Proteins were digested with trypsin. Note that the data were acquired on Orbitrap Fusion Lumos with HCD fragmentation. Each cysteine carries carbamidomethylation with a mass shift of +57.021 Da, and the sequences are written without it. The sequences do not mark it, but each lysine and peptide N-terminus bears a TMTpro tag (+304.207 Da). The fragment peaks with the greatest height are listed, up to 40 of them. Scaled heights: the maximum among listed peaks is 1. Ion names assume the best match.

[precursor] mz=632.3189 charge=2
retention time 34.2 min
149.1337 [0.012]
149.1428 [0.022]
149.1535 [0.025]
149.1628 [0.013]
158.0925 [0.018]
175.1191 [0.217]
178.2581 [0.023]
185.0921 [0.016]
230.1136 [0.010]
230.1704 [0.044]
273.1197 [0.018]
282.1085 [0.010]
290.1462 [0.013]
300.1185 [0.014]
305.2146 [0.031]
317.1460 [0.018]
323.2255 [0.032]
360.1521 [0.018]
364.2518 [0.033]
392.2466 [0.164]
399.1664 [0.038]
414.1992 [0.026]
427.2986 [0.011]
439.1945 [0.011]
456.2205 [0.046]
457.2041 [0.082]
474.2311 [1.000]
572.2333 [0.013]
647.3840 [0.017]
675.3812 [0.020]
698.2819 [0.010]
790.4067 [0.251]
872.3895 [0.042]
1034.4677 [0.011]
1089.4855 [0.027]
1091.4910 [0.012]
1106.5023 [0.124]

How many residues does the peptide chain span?
Length: 8 residues.

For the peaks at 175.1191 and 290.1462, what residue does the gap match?
The gap amounts to 115.0271; the matching residue is aspartate (D) at residue mass 115.0269.

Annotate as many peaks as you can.
175.12 (y(1)), 290.15 (y(2)), 474.23 (y(4)), 872.39 (y(7)), 392.25 (b(1)), 675.38 (b(3)), 790.41 (b(4)), 158.09 (y(1)-NH3), 273.12 (y(2)-NH3), 360.15 (y(3)-NH3), 456.22 (y(4)-H2O), 457.20 (y(4)-NH3), 572.23 (y(5)-NH3), 364.25 (a(1)), 647.38 (a(3)), 185.09 (int. PS), 282.11 (int. DPS-H2O), 300.12 (int. DPS), 399.17 (int. PWD), 698.28 (int. PWDPSD), 305.21 (cleaved tag)

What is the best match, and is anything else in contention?
SPWDPSDR
Estimated confidence: 99%
Runners-up: none found

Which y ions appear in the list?
y1, y2, y4 and y7.

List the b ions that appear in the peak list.
b1, b3 and b4.

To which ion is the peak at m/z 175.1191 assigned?
Ion: y(1). m/z: 175.1191. Corresponds to the last residue (R), charge 1+.

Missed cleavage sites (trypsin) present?
Count: 0.